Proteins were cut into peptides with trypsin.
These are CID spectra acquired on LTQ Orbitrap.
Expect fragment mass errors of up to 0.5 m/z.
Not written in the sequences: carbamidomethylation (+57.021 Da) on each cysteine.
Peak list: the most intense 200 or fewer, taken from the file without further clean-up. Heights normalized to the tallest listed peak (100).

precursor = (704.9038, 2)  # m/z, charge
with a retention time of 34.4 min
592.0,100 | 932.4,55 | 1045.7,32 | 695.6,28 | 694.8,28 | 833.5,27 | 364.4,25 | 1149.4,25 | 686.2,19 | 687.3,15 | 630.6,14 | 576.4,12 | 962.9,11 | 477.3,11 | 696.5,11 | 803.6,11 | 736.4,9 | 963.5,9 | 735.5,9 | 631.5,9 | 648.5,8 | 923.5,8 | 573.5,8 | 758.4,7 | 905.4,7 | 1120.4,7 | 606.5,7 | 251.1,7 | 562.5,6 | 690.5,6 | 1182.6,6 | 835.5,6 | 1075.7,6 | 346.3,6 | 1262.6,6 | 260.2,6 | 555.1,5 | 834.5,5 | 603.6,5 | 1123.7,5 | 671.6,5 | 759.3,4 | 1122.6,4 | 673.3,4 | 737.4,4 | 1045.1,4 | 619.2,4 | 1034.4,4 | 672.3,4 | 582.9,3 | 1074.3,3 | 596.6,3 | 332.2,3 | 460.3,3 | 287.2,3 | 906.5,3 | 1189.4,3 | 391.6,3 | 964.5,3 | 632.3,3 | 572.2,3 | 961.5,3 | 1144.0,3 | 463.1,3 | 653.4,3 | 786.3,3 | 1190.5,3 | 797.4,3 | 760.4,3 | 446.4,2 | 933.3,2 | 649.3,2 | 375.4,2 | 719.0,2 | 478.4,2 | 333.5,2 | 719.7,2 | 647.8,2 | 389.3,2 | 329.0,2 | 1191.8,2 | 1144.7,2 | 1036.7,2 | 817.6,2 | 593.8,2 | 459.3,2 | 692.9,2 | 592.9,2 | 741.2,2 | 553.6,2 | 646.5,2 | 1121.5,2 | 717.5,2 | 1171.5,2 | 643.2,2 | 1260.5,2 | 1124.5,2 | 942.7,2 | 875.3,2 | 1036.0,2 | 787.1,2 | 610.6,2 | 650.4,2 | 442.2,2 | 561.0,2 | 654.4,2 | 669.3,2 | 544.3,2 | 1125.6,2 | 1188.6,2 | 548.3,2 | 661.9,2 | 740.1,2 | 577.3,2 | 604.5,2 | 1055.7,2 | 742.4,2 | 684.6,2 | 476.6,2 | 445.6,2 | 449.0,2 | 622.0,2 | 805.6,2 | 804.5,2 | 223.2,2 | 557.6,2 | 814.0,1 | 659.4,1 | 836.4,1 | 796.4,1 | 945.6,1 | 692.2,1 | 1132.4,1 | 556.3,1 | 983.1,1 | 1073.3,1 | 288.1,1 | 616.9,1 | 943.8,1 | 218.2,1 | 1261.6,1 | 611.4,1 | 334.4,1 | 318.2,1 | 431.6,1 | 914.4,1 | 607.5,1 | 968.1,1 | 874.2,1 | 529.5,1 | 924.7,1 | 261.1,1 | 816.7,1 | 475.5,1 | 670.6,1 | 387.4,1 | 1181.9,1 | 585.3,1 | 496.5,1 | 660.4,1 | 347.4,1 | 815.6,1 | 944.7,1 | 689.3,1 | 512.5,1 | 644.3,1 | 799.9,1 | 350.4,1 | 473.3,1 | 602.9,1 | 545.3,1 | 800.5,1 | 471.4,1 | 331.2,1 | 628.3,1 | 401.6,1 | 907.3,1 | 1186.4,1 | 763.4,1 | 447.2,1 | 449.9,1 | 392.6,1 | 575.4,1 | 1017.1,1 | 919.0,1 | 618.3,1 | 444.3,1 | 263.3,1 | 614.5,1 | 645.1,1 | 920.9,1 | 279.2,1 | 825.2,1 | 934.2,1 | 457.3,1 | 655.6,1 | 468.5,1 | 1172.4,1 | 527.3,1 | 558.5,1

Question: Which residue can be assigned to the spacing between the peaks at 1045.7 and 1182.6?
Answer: A residue mass of 137.1, that of histidine (H), matches the observed gap of 136.9.

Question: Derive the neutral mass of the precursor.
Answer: 1407.793 Da, the result of (m/z minus 1.00728) times 2.

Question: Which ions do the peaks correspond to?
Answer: y2 (260.2), y3 (375.4), y4 (446.4), y5 (606.5), y7 (833.5), y8 (932.4), y9 (1045.7), y10 (1182.6), y10++ (592.0), y11++ (648.5), b3 (364.4), b4 (477.3), b5 (576.4), b6 (690.5), b7 (803.6), b8 (963.5), b10 (1149.4), b11 (1262.6), b3-H2O (346.3), b4-H2O (459.3), y4 13C (447.2), b4 13C (478.4), b5 13C (577.3), y5 13C (607.5), b7 13C (804.5), y7 13C (834.5), y8 13C (933.3), b8 13C (964.5)

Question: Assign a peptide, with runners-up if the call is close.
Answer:
1. ILHLVNLCADLK (near certain)

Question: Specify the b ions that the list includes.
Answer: b3, b4, b5, b6, b7, b8, b10 and b11.